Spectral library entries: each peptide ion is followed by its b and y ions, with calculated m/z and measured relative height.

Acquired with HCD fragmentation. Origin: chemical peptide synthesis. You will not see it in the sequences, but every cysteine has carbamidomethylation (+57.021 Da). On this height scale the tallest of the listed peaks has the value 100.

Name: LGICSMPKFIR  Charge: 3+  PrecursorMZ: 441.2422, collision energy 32
171.113 17 b(2)+
175.119 19 y(1)+
288.203 6 y(2)+
330.713 14 y(5)++
396.233 6 y(6)++
435.271 14 y(3)+
439.749 7 y(7)++
519.765 69 y(8)++
563.366 7 y(4)+
576.307 9 y(9)++
604.818 33 y(10)++
660.419 100 y(5)+
791.460 21 y(6)+
878.492 45 y(7)+
1038.522 34 y(8)+

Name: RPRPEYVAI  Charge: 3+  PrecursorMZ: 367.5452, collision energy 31
132.102 48 y(1)+
203.139 7 y(2)+
254.161 8 b(2)+
318.682 100 b(5)++
400.214 73 b(6)++
449.748 62 b(7)++
485.267 18 b(8)++
636.358 3 b(5)+
799.421 12 b(6)+
898.489 6 b(7)+

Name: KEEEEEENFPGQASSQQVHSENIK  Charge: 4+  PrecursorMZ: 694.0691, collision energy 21
147.113 1 y(1)+
258.145 1 b(2)+
364.190 1 y(6)++
374.240 1 y(3)+
387.187 1 b(3)+
387.661 1 b(6)++
452.183 2 b(7)++
485.911 1 y(13)+++
509.204 9 b(8)++
516.230 1 b(4)+
537.269 94 y(15)+++
541.783 1 y(9)++
582.738 22 b(9)++
585.299 2 y(10)++
586.292 9 y(16)+++
590.314 1 y(5)+
628.815 10 y(11)++
631.265 2 b(10)++
645.273 2 b(5)+
659.775 2 b(11)++
664.334 14 y(12)++
667.320 1 y(18)+++
710.335 1 y(19)+++
723.805 2 b(12)++
727.373 1 y(6)+
728.363 5 y(13)++
756.874 17 y(14)++
759.323 2 b(13)++
774.315 3 b(6)+
805.400 100 y(15)++
826.442 1 y(7)+
876.388 1 b(23)+++
878.934 3 y(16)++
903.358 4 b(7)+
935.956 1 y(17)++
1017.401 19 b(8)+
1164.469 18 b(9)+
1169.591 1 y(10)+
1318.543 1 b(11)+

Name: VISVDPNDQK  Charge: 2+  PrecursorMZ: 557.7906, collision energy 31
147.113 10 y(1)+
213.160 42 b(2)+
275.171 8 y(2)+
300.192 9 b(3)+
390.198 2 y(3)+
504.241 4 y(4)+
508.256 2 y(9)++
514.287 3 b(5)+
601.294 70 y(5)+
716.321 23 y(6)+
815.389 12 y(7)+
902.421 100 y(8)+
1015.505 6 y(9)+

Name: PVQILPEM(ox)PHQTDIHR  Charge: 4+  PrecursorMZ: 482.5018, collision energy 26
156.593 1 y(2)++
175.119 3 y(1)+
197.128 7 b(2)+
213.135 6 y(3)++
312.178 3 y(2)+
325.187 33 b(3)+
335.174 1 y(8)+++
384.186 1 y(9)+++
385.201 1 y(6)++
425.262 4 y(3)+
438.271 49 b(4)+
453.731 7 y(7)++
459.551 28 y(11)+++
497.245 3 y(12)+++
502.257 12 y(8)++
540.289 1 y(4)+
551.355 8 b(5)+
575.775 7 y(9)++
640.296 7 y(10)++
641.337 4 y(5)+
688.822 100 y(11)++
745.364 5 y(12)++
751.869 1 b(13)++
769.395 3 y(6)+
777.451 1 b(7)+
801.906 1 y(13)++
906.454 1 y(7)+
1003.507 8 y(8)+
1150.542 1 y(9)+

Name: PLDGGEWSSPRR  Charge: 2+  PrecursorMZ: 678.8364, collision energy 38
175.119 38 y(1)+
211.144 17 b(2)+
326.171 16 b(3)+
383.193 2 b(4)+
394.712 12 y(6)++
428.273 4 y(3)+
440.214 3 b(5)+
459.233 3 y(7)++
487.744 3 y(8)++
515.305 4 y(4)+
516.255 100 y(9)++
569.257 5 b(6)+
573.768 19 y(10)++
602.337 7 y(5)+
630.310 11 y(11)++
755.336 2 b(7)+
788.416 10 y(6)+
974.480 2 y(8)+
1031.502 7 y(9)+
1146.529 7 y(10)+
1182.554 6 b(11)+

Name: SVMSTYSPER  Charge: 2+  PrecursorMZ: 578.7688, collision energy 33
175.119 100 y(1)+
187.108 45 b(2)+
318.148 8 b(3)+
401.214 14 y(3)+
405.180 2 b(4)+
488.246 24 y(4)+
651.310 32 y(5)+
752.357 31 y(6)+
839.389 58 y(7)+
970.430 52 y(8)+

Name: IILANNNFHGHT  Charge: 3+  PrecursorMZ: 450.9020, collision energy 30
120.066 16 y(1)+
227.175 100 b(2)+
257.124 19 y(2)+
299.640 1 y(5)++
314.146 39 y(3)+
340.259 5 b(3)+
356.662 3 y(6)++
413.683 14 y(7)++
451.205 33 y(4)+
470.705 52 y(8)++
506.223 77 y(9)++
562.765 61 y(10)++
598.273 28 y(5)+
619.307 6 y(11)++
712.316 24 y(6)+
826.359 25 y(7)+
940.402 39 y(8)+
1011.439 28 y(9)+
1124.523 2 y(10)+

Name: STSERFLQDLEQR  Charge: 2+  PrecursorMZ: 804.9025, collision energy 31
175.119 44 y(1)+
189.087 5 b(2)+
303.178 38 y(2)+
432.220 7 y(3)+
532.754 4 b(9)++
545.304 100 y(4)+
561.263 14 b(5)+
602.825 28 y(9)++
660.331 17 y(5)+
710.863 8 y(11)++
788.390 18 y(6)+
821.415 11 b(7)+
901.474 13 y(7)+
949.474 9 b(8)+
1048.542 23 y(8)+
1064.501 94 b(9)+
1177.585 10 b(10)+
1306.627 32 b(11)+
1434.686 20 b(12)+

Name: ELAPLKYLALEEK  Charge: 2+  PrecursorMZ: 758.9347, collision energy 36
147.113 67 y(1)+
243.134 100 b(2)+
276.155 58 y(2)+
314.171 21 b(3)+
405.198 32 y(3)+
497.284 12 y(8)++
518.282 34 y(4)+
553.826 13 y(9)++
589.319 38 y(5)+
602.353 43 y(10)++
637.871 17 y(11)++
702.403 41 y(6)+
815.466 11 b(7)+
865.467 84 y(7)+
928.550 41 b(8)+
993.562 71 y(8)+
999.587 16 b(9)+
1106.646 28 y(9)+
1203.698 54 y(10)+

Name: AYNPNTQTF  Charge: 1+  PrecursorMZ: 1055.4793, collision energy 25
235.108 2 b(2)+
349.151 9 b(3)+
395.193 2 y(3)+
446.203 2 b(4)+
496.240 3 y(4)+
560.246 6 b(5)+
610.283 1 y(5)+
661.294 19 b(6)+
707.336 100 y(6)+
789.353 22 b(7)+
821.379 24 y(7)+
890.400 15 b(8)+

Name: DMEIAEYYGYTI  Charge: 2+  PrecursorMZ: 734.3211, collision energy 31
132.102 46 y(1)+
233.150 100 y(2)+
247.075 56 b(2)+
376.117 99 b(3)+
489.201 13 b(4)+
560.238 17 b(5)+
689.281 18 b(6)+
852.344 15 b(7)+

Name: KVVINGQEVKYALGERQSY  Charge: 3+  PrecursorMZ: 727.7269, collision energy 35
182.081 53 y(1)+
228.171 21 b(2)+
269.113 3 y(2)+
327.239 19 b(3)+
397.172 10 y(3)+
440.323 6 b(4)+
553.273 17 y(4)+
611.388 5 b(6)+
682.315 6 y(5)+
739.337 72 y(6)+
739.446 6 b(7)+
814.407 13 y(14)++
852.421 57 y(7)+
868.489 20 b(8)+
871.429 19 y(15)++
923.458 100 y(8)+
927.971 16 y(16)++
967.557 12 b(9)+
977.505 14 y(17)++
1086.521 97 y(9)+
1214.616 39 y(10)+
1313.685 14 y(11)+
1442.727 5 y(12)+